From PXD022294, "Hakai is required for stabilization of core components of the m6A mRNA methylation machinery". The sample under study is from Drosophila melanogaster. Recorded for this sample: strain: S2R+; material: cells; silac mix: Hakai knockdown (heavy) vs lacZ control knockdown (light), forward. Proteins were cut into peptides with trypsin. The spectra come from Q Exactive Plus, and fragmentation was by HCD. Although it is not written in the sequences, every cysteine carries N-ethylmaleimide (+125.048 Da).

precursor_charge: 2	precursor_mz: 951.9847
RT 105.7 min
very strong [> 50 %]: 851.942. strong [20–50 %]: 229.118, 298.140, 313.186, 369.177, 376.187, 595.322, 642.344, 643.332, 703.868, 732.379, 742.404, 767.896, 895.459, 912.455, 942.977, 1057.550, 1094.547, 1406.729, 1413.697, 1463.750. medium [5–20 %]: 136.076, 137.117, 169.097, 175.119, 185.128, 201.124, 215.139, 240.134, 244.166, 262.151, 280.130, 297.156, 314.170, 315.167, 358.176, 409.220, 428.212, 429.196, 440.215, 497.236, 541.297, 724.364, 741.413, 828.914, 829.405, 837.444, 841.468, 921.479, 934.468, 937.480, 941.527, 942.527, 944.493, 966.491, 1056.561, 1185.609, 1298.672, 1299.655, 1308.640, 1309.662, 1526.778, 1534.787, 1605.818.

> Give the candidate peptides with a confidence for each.
(ac)-ASPAAGPSKQEIESVFSR
Confidence: high, 99%

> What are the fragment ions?
169.097: int PA, 175.119: y1, 240.134: int PAA, 262.151: y2, 280.130: b3-H2O, 297.156: int PAAG, 298.140: b3, 313.186: int PSK, 369.177: b4, 409.220: y3, 440.215: b5, 497.236: b6, 595.322: y5, 703.868: y12 2+, 724.364: y6, 732.379: y13 2+, 767.896: y14 2+, 837.444: y7, 851.942: y16 2+, 895.459: y17 2+, 937.480: b10, 942.977: p-H2O 2+, 966.491: y8, 1094.547: y9, 1308.640: b13, 1406.729: y12, 1463.750: y13, 1534.787: y14, 1605.818: y15

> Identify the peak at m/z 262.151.
It is y2 at m/z 262.151: the last 2 residues (SR), charge 1+.

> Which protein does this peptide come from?
ADP-ribosylation factor GTPase activating protein 3, isoform H (ArfGAP3, A8JNX0), residues 2 to 19.

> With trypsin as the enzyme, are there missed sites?
1 left uncut: after K9.

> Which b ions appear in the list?
b3, b4, b5, b6, b10 and b13.